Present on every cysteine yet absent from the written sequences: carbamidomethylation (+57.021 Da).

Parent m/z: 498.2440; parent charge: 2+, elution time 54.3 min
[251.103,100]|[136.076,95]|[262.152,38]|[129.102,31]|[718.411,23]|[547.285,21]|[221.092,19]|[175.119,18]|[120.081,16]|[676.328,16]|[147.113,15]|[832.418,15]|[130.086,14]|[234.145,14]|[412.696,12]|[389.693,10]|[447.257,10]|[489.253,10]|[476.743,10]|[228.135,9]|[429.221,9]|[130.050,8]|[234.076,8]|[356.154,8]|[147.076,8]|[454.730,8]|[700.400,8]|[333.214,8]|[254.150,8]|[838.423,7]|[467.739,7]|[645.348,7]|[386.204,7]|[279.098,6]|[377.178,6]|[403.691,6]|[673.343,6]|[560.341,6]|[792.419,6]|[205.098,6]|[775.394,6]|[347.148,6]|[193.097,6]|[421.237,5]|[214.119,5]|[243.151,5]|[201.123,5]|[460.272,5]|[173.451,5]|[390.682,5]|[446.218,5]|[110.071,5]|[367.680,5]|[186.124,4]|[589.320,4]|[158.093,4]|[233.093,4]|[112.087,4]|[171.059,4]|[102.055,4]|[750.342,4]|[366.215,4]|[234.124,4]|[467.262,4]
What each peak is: 175.119 y1 +R, 262.152 y2 +S, 377.178 y3 +D, 547.285 y5 +GL, 676.328 y6 +E, 775.394 y7 +V, 832.418 y8 +G, 221.092 b2 +YG, 158.093 y1-NH3, 193.097 a2, 102.055 imm. E, 112.087 imm. R-NH3, 136.076 imm. Y
Top hit: YGVEGLDSR (prob. 99%)
Precursor mass error: +1.5 ppm
Explained intensity: 34%
Bonds covered: 7 of 8

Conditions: Sample origin: Fusobacterium nucleatum subsp. nucleatum ATCC 23726. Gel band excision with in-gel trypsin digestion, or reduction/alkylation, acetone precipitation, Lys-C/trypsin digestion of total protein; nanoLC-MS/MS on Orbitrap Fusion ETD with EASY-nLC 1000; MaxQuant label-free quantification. Experimental condition: strain: ATCC 23726; material: cells; genome: NZ_CP028109.1. Protein cleavage by trypsin. The instrument in this experiment was Orbitrap Fusion; ions were fragmented by HCD.